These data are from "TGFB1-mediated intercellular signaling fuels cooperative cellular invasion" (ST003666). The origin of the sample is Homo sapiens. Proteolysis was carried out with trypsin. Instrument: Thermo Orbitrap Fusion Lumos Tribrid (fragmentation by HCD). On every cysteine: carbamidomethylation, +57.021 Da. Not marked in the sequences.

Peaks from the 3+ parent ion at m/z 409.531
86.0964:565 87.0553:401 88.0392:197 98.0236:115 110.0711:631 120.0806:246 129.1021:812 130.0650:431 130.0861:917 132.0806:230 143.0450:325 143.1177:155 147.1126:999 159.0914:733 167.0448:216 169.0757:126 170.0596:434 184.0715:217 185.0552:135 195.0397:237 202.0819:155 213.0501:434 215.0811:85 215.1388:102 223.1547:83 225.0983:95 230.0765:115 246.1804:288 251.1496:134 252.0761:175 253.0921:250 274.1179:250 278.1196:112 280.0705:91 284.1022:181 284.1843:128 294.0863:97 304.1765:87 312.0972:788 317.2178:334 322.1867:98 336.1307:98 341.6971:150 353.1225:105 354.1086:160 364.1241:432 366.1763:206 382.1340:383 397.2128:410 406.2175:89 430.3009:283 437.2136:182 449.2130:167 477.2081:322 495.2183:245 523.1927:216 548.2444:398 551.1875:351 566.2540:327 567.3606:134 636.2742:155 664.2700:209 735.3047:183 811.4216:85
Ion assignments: 86.0964 immonium L/I; 87.0553 a1; 88.0392 immonium D; 110.0711 immonium H; 129.1021 y1-H2O; 130.0861 y1-NH3; 147.1126 y1; 159.0914 immonium W; 202.0819 a2; 213.0501 b2-NH3; 230.0765 b2; 246.1804 y2; 284.1843 y5²⁺; 317.2178 y3; 322.1867 int(HLA); 341.6971 y6²⁺; 364.1241 int(EDH-H2O); 366.1763 int(DHL); 382.1340 int(EDH); 397.2128 y7-H2O²⁺; 406.2175 y7²⁺; 430.3009 y4; 437.2136 int(DHLA); 495.2183 int(EDHL); 567.3606 y5; 811.4216 y7
Interpretation: NDWEDHLAVK, 0.99
Mods: none; Molecular formula: C54H79N15O18; Calculated mass: 1225.5728 Da; Backbone bonds with an ion: 8 of 9; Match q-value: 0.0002; Observed mass: 1225.571 Da; Termini: one end was not made by the enzyme